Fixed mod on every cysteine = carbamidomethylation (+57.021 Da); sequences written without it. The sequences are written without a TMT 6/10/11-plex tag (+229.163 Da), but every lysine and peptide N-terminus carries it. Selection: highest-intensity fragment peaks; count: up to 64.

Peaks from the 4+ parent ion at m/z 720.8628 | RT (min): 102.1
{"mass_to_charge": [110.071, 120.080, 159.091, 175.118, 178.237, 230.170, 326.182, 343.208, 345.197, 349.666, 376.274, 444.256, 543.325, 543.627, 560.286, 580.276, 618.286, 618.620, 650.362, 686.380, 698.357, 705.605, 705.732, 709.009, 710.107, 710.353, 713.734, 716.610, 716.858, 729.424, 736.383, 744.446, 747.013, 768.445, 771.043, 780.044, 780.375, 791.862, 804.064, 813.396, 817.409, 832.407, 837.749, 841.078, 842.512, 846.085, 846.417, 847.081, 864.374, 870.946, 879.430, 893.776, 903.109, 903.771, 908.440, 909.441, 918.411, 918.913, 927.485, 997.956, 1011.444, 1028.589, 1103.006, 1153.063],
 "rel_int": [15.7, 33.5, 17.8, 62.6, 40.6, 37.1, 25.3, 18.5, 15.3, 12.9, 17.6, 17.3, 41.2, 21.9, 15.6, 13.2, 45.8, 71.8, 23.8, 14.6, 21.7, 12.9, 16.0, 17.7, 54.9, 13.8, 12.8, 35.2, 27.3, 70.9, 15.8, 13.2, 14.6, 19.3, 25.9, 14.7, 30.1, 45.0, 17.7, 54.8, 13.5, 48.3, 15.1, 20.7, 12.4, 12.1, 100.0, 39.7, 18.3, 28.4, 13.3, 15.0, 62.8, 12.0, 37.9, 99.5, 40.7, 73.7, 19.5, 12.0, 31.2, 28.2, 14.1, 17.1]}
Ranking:
1. DSQCSGFIERGDRDWISVVTPAR (0.99)
PTMs: only the fixed ones
Molecular formula: C120[13C]4H195N36[15N]O40S
Calculated monoisotopic mass: 2879.4187 Da
Mass error: +1.2 ppm
Precursor neutral mass: 2879.422 Da
Order not fixed by the main ion series: S2-Q3, C4-G6, I8-R10, G11-D12, R13-D14, P21-A22
Fragment annotation: 120.080 (imm. F) | 159.091 (imm. W) | 175.118 (y1) | 230.170 (whole tag) | 326.182 (y3-17) | 343.208 (y3) | 345.197 (b1) | 444.256 (y4) | 543.325 (y5) | 560.286 (b3) | 618.286 (b14^3) | 618.620 (b14^3+i) | 650.362 (y11^2) | 716.610 (precursor-17^4) | 716.858 (precursor-17^4+i) | 729.424 (y7) | 736.383 (y13^2) | 747.013 (b17^3) | 780.044 (b18^3) | 780.375 (b18^3+i) | 842.512 (y8) | 846.085 (y22^3) | 864.374 (b6) | 918.411 (b14-17^2) | 918.913 (b14-17^2+i) | 1011.444 (b7) | 1028.589 (y9)

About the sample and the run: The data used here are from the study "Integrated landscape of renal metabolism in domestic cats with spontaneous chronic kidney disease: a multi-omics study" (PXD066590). Organism(s): Felis catus. The sample: material: kidney medulla. The digest was prepared with trypsin. Tandem mass spectra were obtained on Orbitrap Fusion Lumos.